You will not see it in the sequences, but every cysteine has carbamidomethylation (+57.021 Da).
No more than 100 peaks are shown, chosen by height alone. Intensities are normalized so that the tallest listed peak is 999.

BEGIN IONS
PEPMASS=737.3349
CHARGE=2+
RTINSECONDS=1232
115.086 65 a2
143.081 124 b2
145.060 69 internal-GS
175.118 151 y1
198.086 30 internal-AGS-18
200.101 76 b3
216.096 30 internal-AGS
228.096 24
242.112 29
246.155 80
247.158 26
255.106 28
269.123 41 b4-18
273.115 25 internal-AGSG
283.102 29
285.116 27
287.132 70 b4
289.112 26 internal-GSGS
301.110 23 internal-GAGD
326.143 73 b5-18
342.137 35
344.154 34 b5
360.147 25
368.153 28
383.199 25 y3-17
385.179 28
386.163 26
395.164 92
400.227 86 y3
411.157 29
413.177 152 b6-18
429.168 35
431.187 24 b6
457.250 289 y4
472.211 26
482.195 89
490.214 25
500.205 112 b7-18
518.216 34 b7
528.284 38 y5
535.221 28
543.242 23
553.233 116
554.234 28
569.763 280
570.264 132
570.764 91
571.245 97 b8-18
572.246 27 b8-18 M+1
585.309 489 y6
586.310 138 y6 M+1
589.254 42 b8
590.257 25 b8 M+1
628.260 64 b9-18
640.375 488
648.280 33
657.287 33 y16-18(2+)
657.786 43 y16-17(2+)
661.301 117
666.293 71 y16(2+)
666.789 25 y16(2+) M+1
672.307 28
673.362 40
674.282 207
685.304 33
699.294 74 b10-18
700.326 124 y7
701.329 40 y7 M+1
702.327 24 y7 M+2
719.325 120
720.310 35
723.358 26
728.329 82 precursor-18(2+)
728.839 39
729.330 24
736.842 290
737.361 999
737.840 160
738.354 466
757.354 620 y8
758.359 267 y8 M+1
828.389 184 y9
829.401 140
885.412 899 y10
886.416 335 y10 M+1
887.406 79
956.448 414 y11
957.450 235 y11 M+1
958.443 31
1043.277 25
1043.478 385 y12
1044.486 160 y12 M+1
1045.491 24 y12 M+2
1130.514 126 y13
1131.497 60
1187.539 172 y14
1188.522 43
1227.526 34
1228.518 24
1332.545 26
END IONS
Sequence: AAGSGSSAGAGDGAGPQR - very strong, 99%
Mass error: -3.5 ppm; Intensity explained: 58%; Backbone bonds with an ion: 15 of 17; Protein match: Uncharacterized protein MISP3 (MISP3, Q96FF7); Order taken from the database: P16-Q17

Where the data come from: This sample is of Homo sapiens origin. Sample conditions: material: colorectal tissue, microdissected cells (FFPE); clinical group: adenoma. Fragment ions were generated by HCD.